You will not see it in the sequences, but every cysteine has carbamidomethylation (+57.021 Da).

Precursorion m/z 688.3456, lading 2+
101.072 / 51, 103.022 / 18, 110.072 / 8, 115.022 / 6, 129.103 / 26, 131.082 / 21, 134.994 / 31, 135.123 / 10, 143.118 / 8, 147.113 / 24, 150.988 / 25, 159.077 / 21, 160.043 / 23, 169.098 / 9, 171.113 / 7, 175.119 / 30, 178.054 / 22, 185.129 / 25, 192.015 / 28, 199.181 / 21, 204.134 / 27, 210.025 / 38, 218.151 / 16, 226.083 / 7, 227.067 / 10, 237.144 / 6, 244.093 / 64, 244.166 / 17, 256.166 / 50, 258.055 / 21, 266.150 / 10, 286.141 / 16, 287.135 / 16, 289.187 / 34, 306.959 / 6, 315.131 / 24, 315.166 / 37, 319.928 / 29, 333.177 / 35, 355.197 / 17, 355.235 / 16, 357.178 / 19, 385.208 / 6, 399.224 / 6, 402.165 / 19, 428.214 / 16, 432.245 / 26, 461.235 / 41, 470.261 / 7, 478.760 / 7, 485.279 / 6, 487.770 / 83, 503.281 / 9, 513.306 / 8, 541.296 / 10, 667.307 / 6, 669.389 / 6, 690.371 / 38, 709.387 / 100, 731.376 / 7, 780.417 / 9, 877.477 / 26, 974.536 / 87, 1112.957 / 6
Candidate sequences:
1. SAQDPPAPPSPSPK - 0.99
Mods: none
Molecular formula: C60H94N16O21
Calculated mass: 1374.6779 Da
Error: -0.9 ppm
Explained intensity: 39%
Backbone bonds with an ion: 8 of 13
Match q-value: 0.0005
Protein: RE1-silencing transcription factor (Rest, Q8VIG1)
Taxon: Mus musculus
Measured neutral mass: 1374.677 Da
Residues the ladder does not order: S1-A2, P8-S12
Fragment assignments:
101.072 / 51 (Q immonium), 103.022 / 18 (none), 110.072 / 8 (none), 115.022 / 6 (none), 129.103 / 26 (y1-H2O), 131.082 / 21 (a2), 134.994 / 31 (none), 135.123 / 10 (none), 143.118 / 8 (none), 147.113 / 24 (y1), 150.988 / 25 (none), 159.077 / 21 (b2), 160.043 / 23 (none), 169.098 / 9 (none), 171.113 / 7 (none), 175.119 / 30 (none), 178.054 / 22 (none), 185.129 / 25 (none), 192.015 / 28 (none), 199.181 / 21 (none), 204.134 / 27 (none), 210.025 / 38 (none), 218.151 / 16 (none), 226.083 / 7 (none), 227.067 / 10 (none), 237.144 / 6 (none), 244.093 / 64 (none), 244.166 / 17 (y2), 256.166 / 50 (none), 258.055 / 21 (none), 266.150 / 10 (PPA internal), 286.141 / 16 (none), 287.135 / 16 (b3), 289.187 / 34 (none), 306.959 / 6 (none), 315.131 / 24 (AQD internal), 315.166 / 37 (none), 319.928 / 29 (none), 333.177 / 35 (none), 355.197 / 17 (y7++), 355.235 / 16 (none), 357.178 / 19 (none), 385.208 / 6 (none), 399.224 / 6 (none), 402.165 / 19 (b4), 428.214 / 16 (none), 432.245 / 26 (none), 461.235 / 41 (none), 470.261 / 7 (none), 478.760 / 7 (y10-H2O++), 485.279 / 6 (none), 487.770 / 83 (y10++), 503.281 / 9 (none), 513.306 / 8 (none), 541.296 / 10 (none), 667.307 / 6 (b7), 669.389 / 6 (none), 690.371 / 38 (none), 709.387 / 100 (y7), 731.376 / 7 (none), 780.417 / 9 (y8), 877.477 / 26 (y9), 974.536 / 87 (y10), 1112.957 / 6 (none)

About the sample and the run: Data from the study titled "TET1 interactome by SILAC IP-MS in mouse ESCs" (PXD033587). The sample derives from Mus musculus. The digestion used trypsin. Spectra were acquired by HCD fragmentation; the instrument was LTQ Orbitrap Velos.